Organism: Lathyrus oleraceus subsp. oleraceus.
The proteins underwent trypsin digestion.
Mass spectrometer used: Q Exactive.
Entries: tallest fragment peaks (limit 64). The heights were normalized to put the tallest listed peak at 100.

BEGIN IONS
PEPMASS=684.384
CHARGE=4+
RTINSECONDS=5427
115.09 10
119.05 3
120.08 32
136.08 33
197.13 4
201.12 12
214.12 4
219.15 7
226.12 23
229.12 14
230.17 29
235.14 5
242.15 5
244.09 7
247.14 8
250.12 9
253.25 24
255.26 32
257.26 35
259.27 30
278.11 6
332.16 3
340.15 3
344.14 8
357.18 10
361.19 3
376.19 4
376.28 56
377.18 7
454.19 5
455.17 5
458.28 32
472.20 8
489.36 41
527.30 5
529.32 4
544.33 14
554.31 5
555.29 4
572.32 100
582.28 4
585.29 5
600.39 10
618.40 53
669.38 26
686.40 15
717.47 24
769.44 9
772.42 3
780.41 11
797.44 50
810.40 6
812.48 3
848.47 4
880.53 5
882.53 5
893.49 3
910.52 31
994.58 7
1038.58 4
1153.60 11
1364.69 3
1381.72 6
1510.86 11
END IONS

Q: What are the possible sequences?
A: [TMT6plex]-K[Succinyl]NPQLQDLDIFVNYVEIK[TMT6plex]
How sure: probable, 90%

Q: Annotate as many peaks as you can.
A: 376.28 = y1 | 489.36 = y2 | 618.40 = y3 | 717.47 = y4 | 880.53 = y5 | 994.58 = y6 | 458.28 = b1 | 572.32 = b2 | 669.38 = b3 | 797.44 = b4 | 910.52 = b5 | 1038.58 = b6 | 1153.60 = b7 | 1381.72 = b9 | 600.39 = y3-H2O | 554.31 = b2-H2O | 555.29 = b2-NH3 | 780.41 = b4-NH3 | 893.49 = b5-NH3 | 1364.69 = b9-NH3 | 544.33 = a2 | 769.44 = a4 | 882.53 = a5 | 201.12 = int(DL-CO) | 214.12 = int(VN) | 219.15 = int(FV-CO) | 226.12 = int(PQ) | 229.12 = int(DL) | 242.15 = int(QL) | 244.09 = int(QD) | 247.14 = int(FV) | 250.12 = int(NY-CO) | 278.11 = int(NY) | 344.14 = int(DLD) | 357.18 = int(LQD) | 361.19 = int(FVN) | 376.19 = int(DIF) | 377.18 = int(VNY) | 472.20 = int(QDLD) | 582.28 = int(PQLQD) | 120.08 = imm. F | 136.08 = imm. Y | 230.17 = tag ion

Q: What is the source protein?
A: Provicilin (P02855, Pisum sativum), residues 89 to 106; number of other genes with the same peptide: 4.

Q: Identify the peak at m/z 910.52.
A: The ion observed at m/z 910.52 is b5. It represents the first 5 residues (KNPQL), charge 1+.